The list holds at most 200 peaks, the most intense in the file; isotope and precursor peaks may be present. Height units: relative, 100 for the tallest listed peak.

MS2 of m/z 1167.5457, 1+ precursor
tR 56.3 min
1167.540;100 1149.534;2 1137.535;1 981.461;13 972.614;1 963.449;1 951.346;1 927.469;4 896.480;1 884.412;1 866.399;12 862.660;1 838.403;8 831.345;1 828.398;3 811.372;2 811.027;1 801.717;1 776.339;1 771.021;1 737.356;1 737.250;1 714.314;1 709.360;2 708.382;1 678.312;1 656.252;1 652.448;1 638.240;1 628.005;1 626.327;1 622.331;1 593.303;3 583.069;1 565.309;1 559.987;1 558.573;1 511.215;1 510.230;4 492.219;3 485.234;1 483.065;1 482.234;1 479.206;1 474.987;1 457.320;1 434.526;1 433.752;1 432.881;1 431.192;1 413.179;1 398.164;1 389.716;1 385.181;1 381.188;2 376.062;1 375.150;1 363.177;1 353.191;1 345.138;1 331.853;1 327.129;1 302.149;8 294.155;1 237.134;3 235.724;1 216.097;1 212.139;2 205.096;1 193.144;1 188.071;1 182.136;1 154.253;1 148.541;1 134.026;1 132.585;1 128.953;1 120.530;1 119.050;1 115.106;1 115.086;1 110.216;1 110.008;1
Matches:
* (pyro)-QEVPRGSEPW, confident, 99%
PTMs: cyclisation to pyroglutamate on the N-terminus; Molecular formula: C52H74N14O17; Calculated monoisotopic mass: 1166.5356 Da; Precursor error: +2.4 ppm; Explained intensity: 73%; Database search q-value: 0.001; Species: Homo sapiens; Measured neutral mass: 1166.538 Da
Matched peaks: p = 1167.540, b_8 = 866.399, a_8 = 838.403, y_2 = 302.149, y_8 = 927.469, b_5 = 593.303, y_7 = 828.398, y_7-17 = 811.372, p-18 = 1149.534, a_7 = 709.360, y_1 = 205.096, b_9 = 963.449, a_5 = 565.309, b_7 = 737.356, y_3-18 = 413.179, y_6-17 = 714.314, y_3 = 431.192

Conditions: The sample derives from Homo sapiens. Experimental condition: strain: C8166; material: T cell line cells; treatment: HIV-1 IIIB infection; extract: HLA class I-bound peptides (W6/32 immunoprecipitation). Take into account that no protease digestion was applied to these peptides. The instrument was Orbitrap Fusion Lumos.